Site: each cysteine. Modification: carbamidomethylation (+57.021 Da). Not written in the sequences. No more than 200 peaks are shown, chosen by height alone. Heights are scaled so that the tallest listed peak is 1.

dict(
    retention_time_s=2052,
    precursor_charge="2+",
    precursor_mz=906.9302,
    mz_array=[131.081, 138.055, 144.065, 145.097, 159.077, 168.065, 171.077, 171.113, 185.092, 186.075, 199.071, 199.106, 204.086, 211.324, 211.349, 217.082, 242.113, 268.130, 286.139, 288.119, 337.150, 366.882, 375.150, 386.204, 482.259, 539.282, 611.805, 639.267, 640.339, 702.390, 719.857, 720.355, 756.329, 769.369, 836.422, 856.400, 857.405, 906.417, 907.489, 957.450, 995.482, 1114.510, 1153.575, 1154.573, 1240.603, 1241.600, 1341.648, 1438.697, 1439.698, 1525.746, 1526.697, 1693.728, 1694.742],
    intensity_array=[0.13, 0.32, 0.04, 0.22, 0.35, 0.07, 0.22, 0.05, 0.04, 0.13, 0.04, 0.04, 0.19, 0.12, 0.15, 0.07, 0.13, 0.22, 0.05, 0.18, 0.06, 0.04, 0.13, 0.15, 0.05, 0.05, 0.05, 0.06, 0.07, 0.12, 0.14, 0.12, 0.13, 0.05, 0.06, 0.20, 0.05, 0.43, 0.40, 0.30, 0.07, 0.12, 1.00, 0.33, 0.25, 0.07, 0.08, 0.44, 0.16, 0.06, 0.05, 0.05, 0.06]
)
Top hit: SAESPTSPVTSETGSTFK
Confidence: very high
PTMs: none
Error: +1.8 ppm
Intensity explained: 58%
Bonds covered: 12 of 17
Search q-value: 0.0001
Protein: A-kinase anchor protein 12 (AKAP12, Q02952)
Neutral mass: 1811.846 Da
Order not fixed by the main ion series: S1-A2, P8-V9, S15-K18
Annotation: a2 131.08, b2 159.08, int(PT-28) 171.11, int(SP) 185.09, int(ES-18) 199.07, int(PT) 199.11, int(ES) 217.08, int(SPT-18) 268.13, int(SPT) 286.14, b3 288.12, b4 375.15, y4 482.26, y5 539.28, y12-18^2+ 611.81, y6 640.34, y14^2+ 719.86, y14^2+ iso1 720.36, y7 769.37, b9 856.40, b9 iso1 857.41, b10 957.45, y11 1153.58, y11 iso1 1154.57, y12 1240.60, y12 iso1 1241.60, y13 1341.65, y14 1438.70, y14 iso1 1439.70, y15 1525.75

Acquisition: The sample was obtained from Homo sapiens. Sample details: material: aortic valve leaflet; extract: 4 M guanidine hydrochloride extract (core matrisome), deglycosylated. The sample was digested using trypsin. The measurements used Q Exactive HF as the mass spectrometer and HCD for fragmentation.